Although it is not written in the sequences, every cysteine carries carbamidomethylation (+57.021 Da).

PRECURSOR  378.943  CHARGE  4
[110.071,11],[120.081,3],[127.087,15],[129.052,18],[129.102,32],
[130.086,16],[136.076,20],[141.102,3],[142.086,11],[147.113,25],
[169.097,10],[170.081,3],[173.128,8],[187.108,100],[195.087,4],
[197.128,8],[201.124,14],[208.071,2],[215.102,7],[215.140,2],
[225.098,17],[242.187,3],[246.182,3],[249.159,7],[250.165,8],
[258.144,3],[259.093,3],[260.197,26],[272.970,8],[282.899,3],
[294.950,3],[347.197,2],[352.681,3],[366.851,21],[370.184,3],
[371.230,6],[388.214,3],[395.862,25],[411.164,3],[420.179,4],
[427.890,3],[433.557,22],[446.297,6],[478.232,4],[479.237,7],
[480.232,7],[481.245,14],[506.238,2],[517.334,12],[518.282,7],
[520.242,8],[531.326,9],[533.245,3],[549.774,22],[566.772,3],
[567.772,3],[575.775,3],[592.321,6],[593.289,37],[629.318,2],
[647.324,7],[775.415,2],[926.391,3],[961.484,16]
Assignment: DVLSHGEKEEELK
Match confidence: firm, 99%
Formula: C64H105N17O25; Cleavages seen: 9 of 12; From protein: Ninein (NIN, Q8N4C6); Protein positions: 1480-1492; Protein's organism: Homo sapiens; Observed mass: 1511.743 Da; Stretches of unproven order: D1-V2, G6-E7
Peak identities: 147.113 (y1 +K), 260.197 (y2 +L), 518.282 (y4 +EE), 647.324 (y5 +E), 775.415 (y6 +K), 388.214 (y6++), 961.484 (y8 +GE), 481.245 (y8++), 549.774 (y9++ +H), 366.851 (y9+++), 593.289 (y10++ +S), 395.862 (y10+++), 433.557 (y11+++ +L), 215.102 (b2 +DV), 129.102 (y1-H2O), 130.086 (y1-NH3), 242.187 (y2-H2O), 371.230 (y3-H2O), 629.318 (y5-H2O), 187.108 (a2), 173.128 (internal-LS-CO), 195.087 (internal-HG), 201.124 (internal-LS), 225.098 (internal-SH), 258.144 (internal-EK), 259.093 (internal-EE), 411.164 (internal-SHGE), 110.071 (immonium H)

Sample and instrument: Source species: Homo sapiens. Proteins were proteolysed with trypsin. Peptides were fragmented with HCD.